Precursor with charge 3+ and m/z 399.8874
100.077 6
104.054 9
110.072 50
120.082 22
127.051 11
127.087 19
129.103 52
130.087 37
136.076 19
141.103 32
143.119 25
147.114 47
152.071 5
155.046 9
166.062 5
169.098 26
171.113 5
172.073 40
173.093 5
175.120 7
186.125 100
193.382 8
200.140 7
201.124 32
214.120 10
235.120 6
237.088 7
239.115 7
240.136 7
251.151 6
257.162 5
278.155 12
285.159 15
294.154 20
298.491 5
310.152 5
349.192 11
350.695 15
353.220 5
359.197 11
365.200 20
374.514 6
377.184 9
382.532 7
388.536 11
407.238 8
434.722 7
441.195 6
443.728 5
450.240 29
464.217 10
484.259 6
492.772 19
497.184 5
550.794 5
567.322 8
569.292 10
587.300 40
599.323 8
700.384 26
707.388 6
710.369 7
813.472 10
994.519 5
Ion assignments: {"y1 +K": 147.114, "y2 +M": 278.155, "y3 +A": 349.192, "y4 +T": 450.240, "y5 +H": 587.300, "y5²⁺": 294.154, "y6 +L": 700.384, "y6²⁺": 350.695, "y7 +L": 813.472, "y7²⁺": 407.238, "y9²⁺ +GN": 492.772, "b2 +NV": 214.120, "y1-H2O": 129.103, "y1-NH3": 130.087, "y5-H2O": 569.292, "y9-NH3²⁺": 484.259, "a2": 186.125, "p²⁺": 599.323, "internal GN": 172.073, "internal TA": 173.093, "internal HT": 239.115, "internal LH": 251.151, "internal GNL": 285.159, "internal HTA": 310.152, "internal HTAM": 441.195, "imm M": 104.054, "imm H": 110.072}
Plausible peptides:
- NVGNLLHTAMK | 99%
Molecular formula: C51H88N16O15S; Monoisotopic mass: 1196.6336 Da; Precursor mass error: +5.7 ppm; Source protein: Alpha-2-macroglobulin-like protein 1 (A2ML1, A8K2U0); Protein positions: 1078-1088; Taxon: Homo sapiens; Measured neutral mass: 1196.640 Da; Order not shown by the fragments: N1-V2, G3-N4

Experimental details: The sample was obtained from Homo sapiens. Conditions of this sample: material: saliva; clinical group: healthy; fraction: 5. Precursor fragmentation: HCD.